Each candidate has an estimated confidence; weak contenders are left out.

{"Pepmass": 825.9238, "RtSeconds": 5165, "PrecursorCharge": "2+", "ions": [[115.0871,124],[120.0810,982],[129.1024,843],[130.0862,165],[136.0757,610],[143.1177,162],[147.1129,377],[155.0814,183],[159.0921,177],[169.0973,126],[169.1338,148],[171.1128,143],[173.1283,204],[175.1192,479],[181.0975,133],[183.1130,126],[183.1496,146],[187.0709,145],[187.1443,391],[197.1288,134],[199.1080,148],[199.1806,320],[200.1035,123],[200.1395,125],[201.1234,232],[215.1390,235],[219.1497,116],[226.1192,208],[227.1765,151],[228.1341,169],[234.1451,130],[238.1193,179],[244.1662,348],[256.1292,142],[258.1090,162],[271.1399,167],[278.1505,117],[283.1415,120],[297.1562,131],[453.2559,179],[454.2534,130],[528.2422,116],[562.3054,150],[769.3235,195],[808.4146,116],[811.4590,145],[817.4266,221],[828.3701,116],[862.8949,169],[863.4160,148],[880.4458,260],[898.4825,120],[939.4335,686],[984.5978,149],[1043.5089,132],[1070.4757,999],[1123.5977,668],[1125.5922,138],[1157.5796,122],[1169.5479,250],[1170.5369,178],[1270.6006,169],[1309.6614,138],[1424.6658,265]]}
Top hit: LLGPTVMLGGC[Carbamidomethyl]E[Methyl]FSR
Certainty: 85%
PTMs: carbamidomethylation on C11 and methylation on E12
Formula: C72H119N19O21S2
Monoisotopic mass: 1649.8269 Da
Intensity explained: 33%
Bond coverage: 7 of 14
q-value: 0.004
Organism: Homo sapiens
Precursor neutral mass: 1649.833 Da
Residues the ladder does not order: G3-P4, L8-G9, G10-S14
Interpreted peaks:
| m/z | ion |
|---|---|
| 120.0810 | immonium F |
| 175.1192 | y1 |
| 199.1806 | a2 |
| 227.1765 | b2 |
| 228.1341 | internal LGG |
| 238.1193 | internal GPT-18 |
| 256.1292 | internal GPT |
| 769.3235 | y6 |
| 939.4335 | y8 |
| 1070.4757 | y9 |
| 1169.5479 | y10 |
| 1270.6006 | y11 |
| 1424.6658 | y13 |

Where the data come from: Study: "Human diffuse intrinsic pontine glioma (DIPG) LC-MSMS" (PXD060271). Biological source: Homo sapiens. The study examines how H3.3K27M oncohistones drive CREB5/ID1 expression to sustain stem-like states in diffuse intrinsic pontine glioma (DIPG) cells, and how CREB5 works with the chromatin remodeler BRG1. This dataset is an anti-Flag immunoprecipitation mass spectrometry experiment in DIPG cells, comparing a Flag-tagged bait with an empty vector control. Sample details: material: cells; extract: anti-Flag immunoprecipitation. The proteins had been digested by trypsin. Which instrument and fragmentation? Q Exactive HF and HCD.